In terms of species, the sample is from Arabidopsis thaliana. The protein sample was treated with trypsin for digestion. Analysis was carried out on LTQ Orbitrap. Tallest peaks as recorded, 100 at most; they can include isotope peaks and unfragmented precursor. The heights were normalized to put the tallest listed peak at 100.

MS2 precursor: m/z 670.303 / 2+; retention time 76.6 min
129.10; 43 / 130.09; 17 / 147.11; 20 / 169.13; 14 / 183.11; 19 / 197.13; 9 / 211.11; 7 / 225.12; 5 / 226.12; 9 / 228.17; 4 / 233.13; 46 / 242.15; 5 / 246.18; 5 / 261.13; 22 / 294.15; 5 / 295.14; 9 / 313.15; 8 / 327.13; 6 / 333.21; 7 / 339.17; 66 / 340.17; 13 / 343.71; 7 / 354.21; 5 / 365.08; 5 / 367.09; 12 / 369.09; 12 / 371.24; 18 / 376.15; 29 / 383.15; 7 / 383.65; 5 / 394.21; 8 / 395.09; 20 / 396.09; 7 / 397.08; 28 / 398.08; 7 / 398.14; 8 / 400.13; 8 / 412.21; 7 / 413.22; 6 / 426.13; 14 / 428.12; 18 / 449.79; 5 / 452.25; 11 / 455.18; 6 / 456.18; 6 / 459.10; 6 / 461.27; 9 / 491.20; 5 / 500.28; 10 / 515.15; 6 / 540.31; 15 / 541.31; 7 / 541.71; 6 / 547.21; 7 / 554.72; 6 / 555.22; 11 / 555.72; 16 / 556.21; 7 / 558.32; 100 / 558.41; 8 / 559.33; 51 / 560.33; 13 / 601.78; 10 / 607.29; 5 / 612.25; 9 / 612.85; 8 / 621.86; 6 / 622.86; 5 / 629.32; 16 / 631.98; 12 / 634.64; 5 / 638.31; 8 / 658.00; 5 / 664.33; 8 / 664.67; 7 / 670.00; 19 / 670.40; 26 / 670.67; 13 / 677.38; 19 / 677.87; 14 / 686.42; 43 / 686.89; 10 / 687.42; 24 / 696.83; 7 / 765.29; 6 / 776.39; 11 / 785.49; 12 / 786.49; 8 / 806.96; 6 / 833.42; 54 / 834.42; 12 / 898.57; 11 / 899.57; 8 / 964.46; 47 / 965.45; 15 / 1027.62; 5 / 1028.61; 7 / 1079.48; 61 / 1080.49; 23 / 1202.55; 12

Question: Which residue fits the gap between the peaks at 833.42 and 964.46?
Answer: Gap: 131.04 | Match: methionine (M) | Residue mass: 131.04

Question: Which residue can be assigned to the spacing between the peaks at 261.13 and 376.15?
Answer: For a gap of 115.02, the match is aspartate (D), with residue mass 115.03.

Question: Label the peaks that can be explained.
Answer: 197.13 -> b2-CH4SO | 233.13 -> a2 | 261.13 -> b2 | 354.21 -> y3-NH3 | 371.24 -> y3 | 376.15 -> b3 | 500.28 -> y4 | 629.32 -> y5 | 776.39 -> y6 | 833.42 -> y7 | 834.42 -> y7 isotope | 964.46 -> y8 | 965.45 -> y8 isotope | 1079.48 -> y9 | 1080.49 -> y9 isotope

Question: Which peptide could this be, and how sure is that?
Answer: M(+15.99)LDMGFEEPVR [0.99]

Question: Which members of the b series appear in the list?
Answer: b2 and b3.